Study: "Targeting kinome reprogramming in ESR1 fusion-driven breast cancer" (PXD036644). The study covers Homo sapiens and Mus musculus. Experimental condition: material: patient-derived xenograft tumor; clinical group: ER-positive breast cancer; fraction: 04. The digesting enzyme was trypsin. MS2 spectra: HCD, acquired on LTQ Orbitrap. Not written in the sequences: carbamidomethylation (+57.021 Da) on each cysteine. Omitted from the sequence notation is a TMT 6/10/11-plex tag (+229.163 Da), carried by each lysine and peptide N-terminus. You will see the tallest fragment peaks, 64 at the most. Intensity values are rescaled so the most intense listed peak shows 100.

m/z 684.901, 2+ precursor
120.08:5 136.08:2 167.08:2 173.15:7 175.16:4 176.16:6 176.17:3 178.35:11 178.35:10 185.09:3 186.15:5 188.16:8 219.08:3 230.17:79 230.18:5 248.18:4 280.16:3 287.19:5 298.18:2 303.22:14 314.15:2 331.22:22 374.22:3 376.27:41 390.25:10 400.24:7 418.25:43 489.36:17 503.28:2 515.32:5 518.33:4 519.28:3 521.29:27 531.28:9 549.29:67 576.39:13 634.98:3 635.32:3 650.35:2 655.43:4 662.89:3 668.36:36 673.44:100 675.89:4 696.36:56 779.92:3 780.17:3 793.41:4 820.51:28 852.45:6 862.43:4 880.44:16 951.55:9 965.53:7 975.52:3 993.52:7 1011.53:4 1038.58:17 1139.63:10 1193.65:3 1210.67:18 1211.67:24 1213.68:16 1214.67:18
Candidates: {"TSMFPSLK": "secure"}
Mods: only the fixed ones; Formula: C57[13C]8H107N11[15N]2O16S; Calculated mass: 1367.7889 Da; Intensity explained: 77%; From protein: Tubulin-specific chaperone E (TBCE, Q15813); Position in protein: 303-310; Taxon: Homo sapiens; Precursor neutral mass: 1367.787 Da; Stretches of unproven order: none
Marked peaks: 673.44 = y4; 230.17 = intact tag; 549.29 = b3; 696.36 = b4; 418.25 = b2; 376.27 = y1; 668.36 = a4; 820.51 = y5; 521.29 = a3; 331.22 = b1; 1038.58 = y7; 489.36 = y2; 880.44 = b6; 303.22 = a1; 576.39 = y3; 390.25 = a2; 531.28 = b3-H2O; 951.55 = y6; 993.52 = b7; 400.24 = b2-H2O; 965.53 = a7; 852.45 = a6; 120.08 = imm F; 675.89 = precursor-H2O(2+); 862.43 = b6-H2O; 793.41 = b5; 655.43 = y4-H2O; 185.09 = int PS; 219.08 = int SM; 975.52 = b7-H2O; 280.16 = int PSL-H2O; 298.18 = int PSL; 167.08 = int PS-H2O